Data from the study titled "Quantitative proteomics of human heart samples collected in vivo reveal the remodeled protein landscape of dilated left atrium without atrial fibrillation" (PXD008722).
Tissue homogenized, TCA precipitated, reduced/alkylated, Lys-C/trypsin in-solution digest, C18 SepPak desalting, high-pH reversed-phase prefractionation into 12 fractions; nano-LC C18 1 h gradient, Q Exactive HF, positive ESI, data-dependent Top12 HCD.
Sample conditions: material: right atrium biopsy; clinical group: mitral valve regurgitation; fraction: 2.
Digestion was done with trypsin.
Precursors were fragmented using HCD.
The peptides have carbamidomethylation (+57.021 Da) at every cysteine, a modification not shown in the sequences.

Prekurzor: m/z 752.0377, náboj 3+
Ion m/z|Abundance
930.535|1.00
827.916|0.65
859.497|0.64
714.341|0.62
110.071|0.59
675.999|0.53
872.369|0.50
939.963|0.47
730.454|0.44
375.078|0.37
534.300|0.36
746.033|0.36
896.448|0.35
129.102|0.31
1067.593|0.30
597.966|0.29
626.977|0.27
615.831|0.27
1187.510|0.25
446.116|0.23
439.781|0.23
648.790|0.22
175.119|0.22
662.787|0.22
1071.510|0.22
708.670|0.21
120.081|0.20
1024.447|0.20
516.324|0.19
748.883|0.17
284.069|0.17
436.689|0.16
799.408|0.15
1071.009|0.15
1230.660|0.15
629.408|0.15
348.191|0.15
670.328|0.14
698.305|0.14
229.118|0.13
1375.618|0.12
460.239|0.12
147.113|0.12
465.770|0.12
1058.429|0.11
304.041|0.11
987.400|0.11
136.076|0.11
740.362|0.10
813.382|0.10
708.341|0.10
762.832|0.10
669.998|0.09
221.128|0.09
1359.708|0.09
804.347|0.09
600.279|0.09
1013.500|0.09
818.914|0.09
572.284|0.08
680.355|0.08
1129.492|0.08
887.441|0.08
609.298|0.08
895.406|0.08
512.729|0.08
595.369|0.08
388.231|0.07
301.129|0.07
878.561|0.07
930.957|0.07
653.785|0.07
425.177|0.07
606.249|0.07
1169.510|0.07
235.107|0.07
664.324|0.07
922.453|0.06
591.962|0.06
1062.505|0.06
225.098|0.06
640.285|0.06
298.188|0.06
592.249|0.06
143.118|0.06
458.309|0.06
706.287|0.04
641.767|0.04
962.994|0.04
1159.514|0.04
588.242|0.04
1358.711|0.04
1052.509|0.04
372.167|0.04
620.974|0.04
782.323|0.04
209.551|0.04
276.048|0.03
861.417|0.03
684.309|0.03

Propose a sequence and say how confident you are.
LN(deam)FSHGTHEYHAETIKNVR - 99%

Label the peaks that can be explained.
930.535 -> y8, 827.916 -> y14++, 859.497 -> y7, 714.341 -> y18+++, 110.071 -> imm(H), 675.999 -> y17+++, 939.963 -> y16++, 730.454 -> y6, 534.300 -> y9++, 746.033 -> prec-H2O+++, 896.448 -> y15++, 1067.593 -> y9, 626.977 -> y16+++, 615.831 -> y10++, 1187.510 -> b10, 175.119 -> y1, 662.787 -> b11++, 1071.510 -> y18++ iso1, 120.081 -> imm(F), 1024.447 -> b9, 516.324 -> y4, 748.883 -> y12++, 799.408 -> y13++, 1071.009 -> y18++, 1230.660 -> y10, 629.408 -> y5, 348.191 -> a3, 698.305 -> b12++, 229.118 -> b2, 465.770 -> y8++, 136.076 -> imm(Y), 762.832 -> b13++, 1359.708 -> y11, 804.347 -> b14-H2O++, 600.279 -> b5, 1013.500 -> y17++, 818.914 -> y14-H2O++, 572.284 -> a5, 680.355 -> y11++, 887.441 -> y15-H2O++, 895.406 -> b8, 512.729 -> b9++, 388.231 -> y3, 301.129 -> int YH, 930.957 -> y16-H2O++, 653.785 -> b11-H2O++, 425.177 -> int GTHE, 1169.510 -> b10-H2O, 235.107 -> int FS, 1062.505 -> y18-NH3++, 225.098 -> int SH, 1159.514 -> a10, 372.167 -> int FSH